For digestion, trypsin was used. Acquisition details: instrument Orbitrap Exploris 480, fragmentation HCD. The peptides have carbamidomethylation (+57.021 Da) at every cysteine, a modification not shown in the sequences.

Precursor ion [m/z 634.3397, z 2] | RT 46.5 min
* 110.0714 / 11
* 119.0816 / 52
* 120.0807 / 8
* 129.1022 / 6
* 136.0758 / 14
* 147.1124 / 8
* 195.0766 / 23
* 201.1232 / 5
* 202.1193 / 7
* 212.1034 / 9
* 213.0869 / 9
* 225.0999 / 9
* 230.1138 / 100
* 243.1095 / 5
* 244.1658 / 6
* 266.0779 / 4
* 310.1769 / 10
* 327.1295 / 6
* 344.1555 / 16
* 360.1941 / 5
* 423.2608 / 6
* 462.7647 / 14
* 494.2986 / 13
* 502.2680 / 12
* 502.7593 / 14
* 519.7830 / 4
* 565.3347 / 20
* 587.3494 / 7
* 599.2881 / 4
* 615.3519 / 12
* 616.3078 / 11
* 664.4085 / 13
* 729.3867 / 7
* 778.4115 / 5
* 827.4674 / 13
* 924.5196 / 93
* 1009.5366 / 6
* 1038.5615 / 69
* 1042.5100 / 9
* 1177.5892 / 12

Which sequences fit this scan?
TQNPYVAALYK - near certain

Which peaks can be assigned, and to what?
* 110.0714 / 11 n/a
* 119.0816 / 52 n/a
* 120.0807 / 8 n/a
* 129.1022 / 6 y1-H2O
* 136.0758 / 14 immonium Y
* 147.1124 / 8 y1
* 195.0766 / 23 n/a
* 201.1232 / 5 n/a
* 202.1193 / 7 a2
* 212.1034 / 9 b2-H2O
* 213.0869 / 9 b2-NH3
* 225.0999 / 9 n/a
* 230.1138 / 100 b2
* 243.1095 / 5 internal QN
* 244.1658 / 6 n/a
* 266.0779 / 4 n/a
* 310.1769 / 10 y2
* 327.1295 / 6 b3-NH3
* 344.1555 / 16 b3
* 360.1941 / 5 internal PYV
* 423.2608 / 6 y3
* 462.7647 / 14 y8^2
* 494.2986 / 13 y4
* 502.2680 / 12 internal PYVAA
* 502.7593 / 14 n/a
* 519.7830 / 4 y9^2
* 565.3347 / 20 y5
* 587.3494 / 7 n/a
* 599.2881 / 4 n/a
* 615.3519 / 12 internal PYVAAL
* 616.3078 / 11 n/a
* 664.4085 / 13 y6
* 729.3867 / 7 n/a
* 778.4115 / 5 n/a
* 827.4674 / 13 y7
* 924.5196 / 93 y8
* 1009.5366 / 6 n/a
* 1038.5615 / 69 y9
* 1042.5100 / 9 n/a
* 1177.5892 / 12 n/a

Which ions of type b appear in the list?
b2 and b3.